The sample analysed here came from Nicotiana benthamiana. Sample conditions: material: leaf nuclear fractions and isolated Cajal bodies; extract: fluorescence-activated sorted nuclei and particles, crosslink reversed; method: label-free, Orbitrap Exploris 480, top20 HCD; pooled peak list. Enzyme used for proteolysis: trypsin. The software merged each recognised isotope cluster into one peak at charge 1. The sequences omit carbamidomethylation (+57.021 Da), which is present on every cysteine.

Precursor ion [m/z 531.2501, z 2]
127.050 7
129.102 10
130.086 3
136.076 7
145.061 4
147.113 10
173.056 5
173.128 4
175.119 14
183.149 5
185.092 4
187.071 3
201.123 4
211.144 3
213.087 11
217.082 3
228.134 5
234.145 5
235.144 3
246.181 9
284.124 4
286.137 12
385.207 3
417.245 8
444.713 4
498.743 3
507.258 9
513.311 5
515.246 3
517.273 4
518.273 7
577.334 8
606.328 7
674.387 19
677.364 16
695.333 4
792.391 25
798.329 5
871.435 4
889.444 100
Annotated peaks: 147.113 y1 | 234.145 y2 | 507.258 y4 | 606.328 y5 | 677.364 y6 | 792.391 y7 | 889.444 y8 | 173.056 b2 | 129.102 y1-H2O | 130.086 y1-NH3 | 871.435 y8-H2O | 145.061 a2 | 173.128 internal-IS-CO | 185.092 internal-DP-CO | 187.071 internal-DA | 201.123 internal-IS | 213.087 internal-DP | 284.124 internal-PDA | 286.137 internal-DAV
First choice: GDPDAVCISK (confidence 99%)
Molecular formula: C43H72N12O17S | Precursor error: -0.2 ppm | Observed mass: 1060.486 Da | Order not shown by the fragments: G1-D2, C7-I8